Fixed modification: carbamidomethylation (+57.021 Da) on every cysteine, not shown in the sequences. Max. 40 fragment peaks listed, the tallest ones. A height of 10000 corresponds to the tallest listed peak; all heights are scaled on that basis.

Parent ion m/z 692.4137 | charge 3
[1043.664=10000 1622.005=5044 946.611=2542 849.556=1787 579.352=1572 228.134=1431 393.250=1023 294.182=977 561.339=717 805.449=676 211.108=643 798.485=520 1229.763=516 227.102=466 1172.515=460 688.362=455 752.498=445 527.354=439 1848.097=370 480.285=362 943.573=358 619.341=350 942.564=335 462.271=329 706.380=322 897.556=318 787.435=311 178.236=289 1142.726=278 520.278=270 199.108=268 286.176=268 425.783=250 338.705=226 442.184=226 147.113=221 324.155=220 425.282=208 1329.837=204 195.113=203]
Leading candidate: VQPEPPVVSVPPPPKPAIVK, confident
Calculated monoisotopic mass: 2074.2190 Da | Precursor error: +0.1 ppm | Bond coverage: 10 of 19 | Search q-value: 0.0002 | Source protein: La-related protein 1-like (LOC113508673, A0A7E5X2W4)
Peaks accounted for: 147.113 y1 | 195.113 PP internal | 199.108 PE-CO internal | 211.108 b2-NH3 | 227.102 PE internal | 228.134 b2 | 286.176 VVS internal | 294.182 PPV internal | 324.155 PEP internal | 393.250 PPVV internal | 425.282 y8++ | 480.285 PPVVS internal | 520.278 PEPPV internal | 527.354 y5 | 579.352 PPVVSV internal | 619.341 PEPPVV internal | 752.498 y7 | 849.556 y8 | 946.611 y9 | 1043.664 y10 | 1142.726 y11 | 1229.763 y12 | 1622.005 y16 | 1848.097 y18

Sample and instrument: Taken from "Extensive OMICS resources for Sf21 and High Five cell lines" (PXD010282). The study covers Spodoptera frugiperda and Trichoplusia ni. The sample: strain: High Five; material: cells; extract: tryptic peptides, high pH reversed-phase prefractionated; method: MaxQuant Andromeda peak list, HCD FTMS. The proteins had been digested by trypsin. These are deconvoluted peaks, so an ion of higher charge, the precursor included, can appear at its 1+ m/z.